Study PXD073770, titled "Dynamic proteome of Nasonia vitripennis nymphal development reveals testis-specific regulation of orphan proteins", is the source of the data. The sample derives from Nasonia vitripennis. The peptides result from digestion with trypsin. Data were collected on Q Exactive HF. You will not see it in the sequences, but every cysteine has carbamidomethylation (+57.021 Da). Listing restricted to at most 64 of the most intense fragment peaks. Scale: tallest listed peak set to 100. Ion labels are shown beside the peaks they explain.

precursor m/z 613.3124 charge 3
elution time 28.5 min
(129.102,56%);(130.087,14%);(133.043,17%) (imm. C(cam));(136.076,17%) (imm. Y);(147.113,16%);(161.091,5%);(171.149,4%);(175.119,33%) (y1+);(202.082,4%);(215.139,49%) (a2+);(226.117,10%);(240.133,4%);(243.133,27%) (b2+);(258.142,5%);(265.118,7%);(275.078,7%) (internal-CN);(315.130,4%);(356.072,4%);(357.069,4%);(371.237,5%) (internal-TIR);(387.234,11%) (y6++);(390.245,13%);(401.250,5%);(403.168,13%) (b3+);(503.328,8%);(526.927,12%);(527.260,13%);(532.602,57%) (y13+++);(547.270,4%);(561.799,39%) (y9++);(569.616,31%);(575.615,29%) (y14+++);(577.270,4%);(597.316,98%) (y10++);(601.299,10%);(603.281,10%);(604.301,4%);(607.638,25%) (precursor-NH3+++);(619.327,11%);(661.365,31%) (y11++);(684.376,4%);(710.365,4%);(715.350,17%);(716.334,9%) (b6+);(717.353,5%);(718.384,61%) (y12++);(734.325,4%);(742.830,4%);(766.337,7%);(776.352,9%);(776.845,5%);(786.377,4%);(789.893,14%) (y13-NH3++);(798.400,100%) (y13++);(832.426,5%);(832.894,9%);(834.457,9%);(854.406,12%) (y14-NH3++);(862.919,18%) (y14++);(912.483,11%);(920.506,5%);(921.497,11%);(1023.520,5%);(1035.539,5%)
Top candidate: LECNKAGYETIRVER
Est. probability: 99%
Elemental formula: C77H128N24O26S
Bonds covered: 8 of 14
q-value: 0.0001
Organism: Nasonia vitripennis